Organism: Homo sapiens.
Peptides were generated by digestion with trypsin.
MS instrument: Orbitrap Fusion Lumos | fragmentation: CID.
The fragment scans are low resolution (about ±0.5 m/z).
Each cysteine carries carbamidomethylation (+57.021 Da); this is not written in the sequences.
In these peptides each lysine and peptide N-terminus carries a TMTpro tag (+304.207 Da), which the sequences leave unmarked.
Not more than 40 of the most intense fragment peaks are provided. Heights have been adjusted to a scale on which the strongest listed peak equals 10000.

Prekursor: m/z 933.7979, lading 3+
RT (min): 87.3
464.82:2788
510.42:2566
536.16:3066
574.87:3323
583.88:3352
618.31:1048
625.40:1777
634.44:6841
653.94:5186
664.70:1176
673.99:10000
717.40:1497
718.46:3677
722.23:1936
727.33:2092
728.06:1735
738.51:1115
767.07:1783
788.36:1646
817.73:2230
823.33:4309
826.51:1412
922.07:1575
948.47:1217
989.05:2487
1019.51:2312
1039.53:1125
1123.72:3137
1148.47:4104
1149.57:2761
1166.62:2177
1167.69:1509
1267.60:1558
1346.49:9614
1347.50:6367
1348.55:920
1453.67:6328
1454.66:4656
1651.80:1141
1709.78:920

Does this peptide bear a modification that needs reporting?
No, none.

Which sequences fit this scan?
VLTVACAFTGEPTPEVTWSCGGR, confident, 99%

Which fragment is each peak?
y(12) 2+ = 673.99, y(12) = 1346.49, b(9) 2+ = 634.44, y(12) M+1 = 1347.50, b(11) = 1453.67, b(11) M+1 = 1454.66, y(7) = 823.33, y(10) = 1148.47, b(11)-H2O 2+ = 718.46, y(10) 2+ = 574.87, b(18)-H2O 2+ = 1123.72, y(5) = 536.16, y(10) M+1 = 1149.57, b(7) 2+ = 510.42, b(16) 2+ = 989.05, b(7) = 1019.51, y(15) 2+ or b(13)-H2O 2+ = 817.73, b(8) = 1166.62, b(11) 2+ = 727.33, y(6) = 722.23, y(14) 2+ or b(12)-H2O 2+ = 767.07, y(11) 2+ = 625.40, b(5) = 788.36, b(9) = 1267.60, b(8) M+1 = 1167.69, b(4) = 717.40, b(13) 2+ = 826.51, b(6) = 948.47, y(12)-H2O 2+ = 664.70, b(13) = 1651.80, b(17) 2+ = 1039.53, y(13) 2+ = 738.51, b(3) = 618.31